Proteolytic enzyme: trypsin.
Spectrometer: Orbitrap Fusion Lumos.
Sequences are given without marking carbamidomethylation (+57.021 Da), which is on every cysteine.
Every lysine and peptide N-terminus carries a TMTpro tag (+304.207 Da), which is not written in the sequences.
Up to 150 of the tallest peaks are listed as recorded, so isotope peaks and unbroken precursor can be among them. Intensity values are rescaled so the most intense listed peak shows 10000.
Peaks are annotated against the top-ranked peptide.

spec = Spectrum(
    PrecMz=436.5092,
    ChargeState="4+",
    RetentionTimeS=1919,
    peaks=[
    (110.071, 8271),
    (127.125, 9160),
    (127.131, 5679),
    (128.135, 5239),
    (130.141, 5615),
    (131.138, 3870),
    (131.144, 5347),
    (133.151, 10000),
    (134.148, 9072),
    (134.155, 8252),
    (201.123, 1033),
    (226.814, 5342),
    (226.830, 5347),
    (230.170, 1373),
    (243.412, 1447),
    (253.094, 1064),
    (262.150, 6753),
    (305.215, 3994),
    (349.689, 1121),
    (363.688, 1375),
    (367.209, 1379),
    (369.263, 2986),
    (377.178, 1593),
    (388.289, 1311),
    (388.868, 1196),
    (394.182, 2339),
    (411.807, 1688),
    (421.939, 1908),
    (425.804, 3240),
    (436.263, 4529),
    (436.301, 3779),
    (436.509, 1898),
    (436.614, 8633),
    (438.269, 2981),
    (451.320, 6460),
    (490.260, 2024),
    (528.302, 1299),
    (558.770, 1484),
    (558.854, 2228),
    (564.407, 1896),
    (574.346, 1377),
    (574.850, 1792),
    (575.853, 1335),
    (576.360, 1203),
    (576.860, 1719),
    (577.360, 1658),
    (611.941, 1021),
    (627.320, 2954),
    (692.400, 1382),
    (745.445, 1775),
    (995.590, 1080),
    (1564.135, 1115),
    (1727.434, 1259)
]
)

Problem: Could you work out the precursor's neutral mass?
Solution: A neutral mass of 1742.008 Da follows from (m/z − 1.00728) × 4.

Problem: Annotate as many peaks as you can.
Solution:
- reporter ion, 133.151
- reporter ion, 127.125
- reporter ion, 134.148
- immonium H, 110.071
- reporter ion, 134.155
- y2, 262.150
- reporter ion, 127.131
- reporter ion, 130.141
- reporter ion, 131.144
- reporter ion, 128.135
- cleaved tag, 305.215
- reporter ion, 131.138
- b2(2+), 425.804
- b1(2+), 369.263
- y5, 627.320
- b4(2+), 558.854
- y4, 490.260
- parent(4+), 436.509
- y3, 377.178

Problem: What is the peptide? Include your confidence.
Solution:
* KLHEHIDSR [99%]